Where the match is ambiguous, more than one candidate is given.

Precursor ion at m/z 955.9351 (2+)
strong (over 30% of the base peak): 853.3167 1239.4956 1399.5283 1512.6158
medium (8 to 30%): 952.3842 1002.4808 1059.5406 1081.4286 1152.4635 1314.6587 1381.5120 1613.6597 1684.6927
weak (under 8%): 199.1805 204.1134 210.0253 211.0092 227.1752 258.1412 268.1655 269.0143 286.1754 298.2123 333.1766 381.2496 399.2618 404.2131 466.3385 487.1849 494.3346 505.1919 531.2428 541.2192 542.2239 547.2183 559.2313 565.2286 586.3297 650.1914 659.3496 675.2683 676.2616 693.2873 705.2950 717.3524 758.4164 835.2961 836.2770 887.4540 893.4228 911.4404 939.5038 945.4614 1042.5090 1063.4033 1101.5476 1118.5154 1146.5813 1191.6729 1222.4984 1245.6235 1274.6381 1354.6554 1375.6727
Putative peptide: LLATLC(cam)SAEVC(cam)Q(deam)C(cam)AEGK, favoured
Peak labels:
mz,ion
333.1766,y3
404.2131,y4
693.2873,y6
853.3167,y7
952.3842,y8
1081.4286,y9
541.2192,y9^2
1152.4635,y10
1239.4956,y11
1399.5283,y12
1512.6158,y13
1613.6597,y14
1684.6927,y15
227.1752,b2
298.2123,b3
399.2618,b4
547.2183,y5-17
676.2616,y6-17
1381.5120,y12-18
381.2496,b4-18
494.3346,b5-18
199.1805,a2
268.1655,int(LAT-18)
286.1754,int(LAT)

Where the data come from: Species of origin: Homo sapiens. Experimental condition: material: synovial tissue biopsy; clinical group: rheumatoid arthritis, myeloid pathotype; treatment: none (treatment-naive); extract: total proteome. The peptides come from proteins digested with trypsin. Acquisition instrument: Q Exactive.